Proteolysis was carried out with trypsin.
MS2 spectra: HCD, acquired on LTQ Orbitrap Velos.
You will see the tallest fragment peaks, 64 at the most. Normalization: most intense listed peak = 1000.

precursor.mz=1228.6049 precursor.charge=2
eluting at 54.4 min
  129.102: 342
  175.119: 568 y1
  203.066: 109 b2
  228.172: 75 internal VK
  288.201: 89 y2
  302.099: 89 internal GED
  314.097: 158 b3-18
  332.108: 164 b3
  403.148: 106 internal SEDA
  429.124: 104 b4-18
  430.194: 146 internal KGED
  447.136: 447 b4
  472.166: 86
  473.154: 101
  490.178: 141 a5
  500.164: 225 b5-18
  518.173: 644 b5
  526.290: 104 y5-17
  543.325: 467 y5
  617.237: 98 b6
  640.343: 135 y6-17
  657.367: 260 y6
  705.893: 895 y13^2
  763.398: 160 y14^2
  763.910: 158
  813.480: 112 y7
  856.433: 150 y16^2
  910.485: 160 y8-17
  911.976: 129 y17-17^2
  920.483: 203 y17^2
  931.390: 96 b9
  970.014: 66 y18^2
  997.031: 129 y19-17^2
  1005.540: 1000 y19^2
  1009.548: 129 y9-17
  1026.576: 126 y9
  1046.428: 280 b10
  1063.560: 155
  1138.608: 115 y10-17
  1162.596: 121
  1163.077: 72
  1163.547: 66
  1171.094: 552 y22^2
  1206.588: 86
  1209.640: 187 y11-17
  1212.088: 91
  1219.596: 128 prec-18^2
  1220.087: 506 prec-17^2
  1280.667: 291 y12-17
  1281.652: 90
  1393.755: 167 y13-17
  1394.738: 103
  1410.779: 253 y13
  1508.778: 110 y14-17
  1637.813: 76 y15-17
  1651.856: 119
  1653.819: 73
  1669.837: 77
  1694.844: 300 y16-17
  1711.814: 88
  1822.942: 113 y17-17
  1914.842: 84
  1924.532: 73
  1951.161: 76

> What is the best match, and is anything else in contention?
- DSEDAVKGEDIAAEVNRNPGTIR [99%]